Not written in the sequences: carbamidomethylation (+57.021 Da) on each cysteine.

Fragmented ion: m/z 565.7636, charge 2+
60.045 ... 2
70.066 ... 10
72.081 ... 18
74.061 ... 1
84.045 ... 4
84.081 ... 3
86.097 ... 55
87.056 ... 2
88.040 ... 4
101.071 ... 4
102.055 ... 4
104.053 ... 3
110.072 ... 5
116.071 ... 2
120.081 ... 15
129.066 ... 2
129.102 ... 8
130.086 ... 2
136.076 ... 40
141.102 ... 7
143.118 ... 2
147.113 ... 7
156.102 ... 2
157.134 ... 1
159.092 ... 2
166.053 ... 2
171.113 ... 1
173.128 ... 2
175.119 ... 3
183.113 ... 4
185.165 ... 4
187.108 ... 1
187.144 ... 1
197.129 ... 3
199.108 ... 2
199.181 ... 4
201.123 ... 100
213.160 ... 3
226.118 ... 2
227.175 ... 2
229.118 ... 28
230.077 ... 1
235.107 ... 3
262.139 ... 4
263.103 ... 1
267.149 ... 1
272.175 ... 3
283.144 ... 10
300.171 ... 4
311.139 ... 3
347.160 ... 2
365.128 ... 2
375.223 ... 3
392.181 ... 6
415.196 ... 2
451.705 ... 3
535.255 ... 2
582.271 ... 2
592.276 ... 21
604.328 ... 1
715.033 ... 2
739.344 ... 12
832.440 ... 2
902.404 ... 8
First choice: DIYFGCLDK (99%)
PTMs: only the fixed ones
Elemental formula: C51H75N11O16S
Calculated mass: 1129.5114 Da
Matched intensity: 72%
Bond coverage: 7 of 8
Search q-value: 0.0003
Protein match: Cytochrome c oxidase assembly factor 6 (CNAG_02905, J9VK19)
Residues: 32-40
Stretches of unproven order: D1-I2
Peak annotations: 84.081 is imm(K-NH3), 86.097 is imm(L/I), 88.040 is a(1), 120.081 is imm(F), 129.102 is y(1)-H2O, 130.086 is y(1)-NH3, 136.076 is imm(Y), 147.113 is y(1), 201.123 is a(2), 229.118 is b(2), 262.139 is y(2), 283.144 is internal YF-CO, 311.139 is internal YF, 365.128 is internal FGC, 375.223 is y(3), 392.181 is b(3), 451.705 is y(7)²⁺, 535.255 is y(4), 592.276 is y(5), 739.344 is y(6), 902.404 is y(7)

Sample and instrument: Sampled organism(s): Cryptococcus neoformans VNI. Conditions of this sample: strain: clinical isolate 2807 (VNI); material: cytoplasmic protein extract of yeast cells; medium: minimal medium. The proteins were cleaved with trypsin. The spectra were recorded on Q Exactive HF.